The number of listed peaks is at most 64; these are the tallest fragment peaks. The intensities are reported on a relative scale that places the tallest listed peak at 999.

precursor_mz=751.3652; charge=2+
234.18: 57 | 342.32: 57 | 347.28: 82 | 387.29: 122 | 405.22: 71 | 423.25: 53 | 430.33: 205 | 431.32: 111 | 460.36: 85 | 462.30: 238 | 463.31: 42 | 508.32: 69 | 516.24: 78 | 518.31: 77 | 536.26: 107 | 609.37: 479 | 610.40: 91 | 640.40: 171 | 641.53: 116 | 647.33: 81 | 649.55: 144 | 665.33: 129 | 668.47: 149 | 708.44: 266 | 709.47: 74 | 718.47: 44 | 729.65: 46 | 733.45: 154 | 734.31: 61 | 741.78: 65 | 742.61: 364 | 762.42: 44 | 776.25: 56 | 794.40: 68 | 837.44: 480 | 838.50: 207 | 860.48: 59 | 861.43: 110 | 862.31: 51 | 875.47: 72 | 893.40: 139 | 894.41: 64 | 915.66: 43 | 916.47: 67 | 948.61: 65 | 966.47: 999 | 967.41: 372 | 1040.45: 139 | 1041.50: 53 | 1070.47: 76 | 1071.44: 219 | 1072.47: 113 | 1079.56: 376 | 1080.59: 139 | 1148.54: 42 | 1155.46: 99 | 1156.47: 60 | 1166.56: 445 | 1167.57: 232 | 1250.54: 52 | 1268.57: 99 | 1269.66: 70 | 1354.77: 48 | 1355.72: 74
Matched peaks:
y2: 234.18
y3: 347.28
y4: 462.30
y5: 609.37
y6: 708.44
y7: 837.44
y8: 966.47
y9: 1079.56
y10: 1166.56
y11 2+: 649.55
y12: 1354.77
b4: 423.25
b5: 536.26
b6: 665.33
b7: 794.40
b8: 893.40
b9: 1040.45
b10: 1155.46
b11: 1268.57
b12: 1355.72
y8-H2O: 948.61
y10-H2O: 1148.54
y11-H2O 2+: 640.40
b4-H2O: 405.22
b5-H2O: 518.31
b6-H2O: 647.33
b7-H2O: 776.25
b8-H2O: 875.47
b11-H2O: 1250.54
a5: 508.32
parent-H2O 2+: 742.61
y4 isotope: 463.31
y5 isotope: 610.40
y6 isotope: 709.47
y7 isotope: 838.50
b8 isotope: 894.41
y8 isotope: 967.41
b9 isotope: 1041.50
y9 isotope: 1080.59
b10 isotope: 1156.47
y10 isotope: 1167.57
b11 isotope: 1269.66
Best hit: FGMSLEEVFDLSK - secure
Formula: C68H104N14O22S | Bond coverage: 12 of 12 | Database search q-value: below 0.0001 | Neutral mass: 1500.716 Da

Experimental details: The study covers Bathymodiolus thermophilus and Bathymodiolus azoricus. The sample: material: gill tissue. Digestion was done with trypsin. Expect fragment mass errors of up to 0.5 m/z.